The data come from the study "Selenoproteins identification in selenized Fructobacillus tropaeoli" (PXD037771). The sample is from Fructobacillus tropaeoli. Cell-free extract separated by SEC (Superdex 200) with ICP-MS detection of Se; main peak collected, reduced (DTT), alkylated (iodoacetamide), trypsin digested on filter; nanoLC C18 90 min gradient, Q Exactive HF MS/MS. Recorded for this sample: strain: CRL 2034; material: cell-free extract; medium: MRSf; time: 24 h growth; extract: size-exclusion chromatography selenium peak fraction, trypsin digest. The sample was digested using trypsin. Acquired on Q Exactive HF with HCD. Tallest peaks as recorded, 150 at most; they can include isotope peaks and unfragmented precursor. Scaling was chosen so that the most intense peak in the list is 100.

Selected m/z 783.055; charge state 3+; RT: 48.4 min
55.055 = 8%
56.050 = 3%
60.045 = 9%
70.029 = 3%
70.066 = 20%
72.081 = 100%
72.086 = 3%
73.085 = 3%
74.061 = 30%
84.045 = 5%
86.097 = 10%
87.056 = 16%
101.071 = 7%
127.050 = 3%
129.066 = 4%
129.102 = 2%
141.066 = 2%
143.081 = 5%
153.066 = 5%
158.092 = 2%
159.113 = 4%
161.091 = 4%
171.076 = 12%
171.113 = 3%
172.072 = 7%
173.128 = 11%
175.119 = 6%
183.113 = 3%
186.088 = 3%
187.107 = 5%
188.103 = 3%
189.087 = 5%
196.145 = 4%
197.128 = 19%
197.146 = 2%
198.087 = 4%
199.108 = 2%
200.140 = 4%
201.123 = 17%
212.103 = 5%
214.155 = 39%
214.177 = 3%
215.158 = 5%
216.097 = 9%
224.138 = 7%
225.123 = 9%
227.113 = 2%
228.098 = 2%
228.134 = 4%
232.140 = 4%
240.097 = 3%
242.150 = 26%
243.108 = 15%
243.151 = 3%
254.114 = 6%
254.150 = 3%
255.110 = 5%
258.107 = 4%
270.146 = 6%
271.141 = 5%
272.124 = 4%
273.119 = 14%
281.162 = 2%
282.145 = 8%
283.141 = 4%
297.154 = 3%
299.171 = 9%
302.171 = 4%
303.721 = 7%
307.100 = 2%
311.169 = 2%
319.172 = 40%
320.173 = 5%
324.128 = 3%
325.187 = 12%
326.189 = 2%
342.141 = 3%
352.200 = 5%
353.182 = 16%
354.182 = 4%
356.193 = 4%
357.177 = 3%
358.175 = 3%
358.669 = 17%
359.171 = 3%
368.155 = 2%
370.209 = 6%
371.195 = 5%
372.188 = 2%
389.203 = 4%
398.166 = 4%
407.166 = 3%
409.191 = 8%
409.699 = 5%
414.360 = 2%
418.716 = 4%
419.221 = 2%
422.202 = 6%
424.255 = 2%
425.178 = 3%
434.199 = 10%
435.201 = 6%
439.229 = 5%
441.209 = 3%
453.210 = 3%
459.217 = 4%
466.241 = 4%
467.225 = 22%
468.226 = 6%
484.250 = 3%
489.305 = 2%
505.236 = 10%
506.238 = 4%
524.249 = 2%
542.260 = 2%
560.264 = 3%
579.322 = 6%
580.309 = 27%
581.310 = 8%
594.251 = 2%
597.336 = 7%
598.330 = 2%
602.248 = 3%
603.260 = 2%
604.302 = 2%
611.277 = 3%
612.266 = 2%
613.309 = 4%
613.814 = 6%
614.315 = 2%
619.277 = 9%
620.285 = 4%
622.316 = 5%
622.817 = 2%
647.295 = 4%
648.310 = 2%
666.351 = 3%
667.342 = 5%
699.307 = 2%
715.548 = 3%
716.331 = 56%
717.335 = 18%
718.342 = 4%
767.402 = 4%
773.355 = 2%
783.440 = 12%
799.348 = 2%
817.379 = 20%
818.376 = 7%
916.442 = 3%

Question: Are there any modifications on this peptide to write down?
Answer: Modifications to report: none.

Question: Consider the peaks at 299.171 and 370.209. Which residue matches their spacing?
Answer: The distance between the peaks is 71.038, which fits the residue mass of alanine (A), 71.037.

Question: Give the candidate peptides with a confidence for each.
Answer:
1. QLGANLSTSVGNTSTVTPNADSGR 99%

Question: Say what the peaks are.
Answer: 72.081: immonium V, 716.331: y7, 319.172: y3, 214.155: a2, 74.061: immonium T, 580.309: b6-NH3, 242.150: b2, 467.225: b5-NH3, 70.066: immonium P, 817.379: y8, 717.335: y7 M+1, 201.123: int(LS), 358.669: y7²⁺, 87.056: immonium N, 353.182: b4-NH3, 243.108: int(GAN), 273.119: int(GNT), 171.076: int(ST-H2O), 173.128: int(LS-CO), 505.236: y5, 434.199: y4, 86.097: immonium L/I, 299.171: b3, 216.097: int(NT), 60.045: immonium S, 225.123: b2-NH3, 619.277: y6, 581.310: b6-NH3 M+1, 282.145: b3-NH3, 409.191: y8²⁺, 101.071: a1, 224.138: b2-H2O, 172.072: int(GN), 597.336: b6, 818.376: y8 M+1, 370.209: b4, 175.119: y1, 579.322: b6-H2O, 435.201: y4 M+1, 468.226: b5-NH3 M+1, 212.103: int(PN), 189.087: int(ST), 320.173: y3 M+1, 187.107: int(SV), 667.342: b7-NH3, 352.200: b4-H2O, 255.110: int(GNT-H2O), 215.158: a2 M+1, 84.045: immonium Q-NH3, 271.141: int(VGN), 129.066: int(GA), 283.141: int(PNA), 506.238: y5 M+1, 356.193: int(LGAN), 302.171: int(LST), 389.203: int(LSTS), 200.140: int(NL-CO), 159.113: int(SV-CO), 398.166: int(PNAD), 232.140: y2, 354.182: b4-NH3 M+1, 718.342: y7 M+2, 620.285: y6 M+1, 228.134: int(NL), 161.091: int(ST-CO), 198.087: int(NT-H2O), 767.402: b8-H2O, 466.241: b5-H2O, 73.085: immonium V M+1, 359.171: y7²⁺ M+1, 484.250: b5, 171.113: int(LG), 358.175: int(SVGN), 188.103: int(NT-CO), 602.248: y6-NH3, 183.113: int(LS-H2O), 916.442: y9, 243.151: b2 M+1, 666.351: b7-H2O, 186.088: int(AN), 699.307: y7-NH3, 281.162: b3-H2O, 199.108: int(TP), 372.188: int(VGNT), 158.092: y1-NH3, 773.355: y16-NH3²⁺

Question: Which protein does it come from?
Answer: Autotransporter adhesin (Hia) (R53137_KAKDMLNK_00105, A0ABM9MMB5), residues 317 to 340.

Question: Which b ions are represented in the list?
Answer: b2, b3, b4, b5 and b6.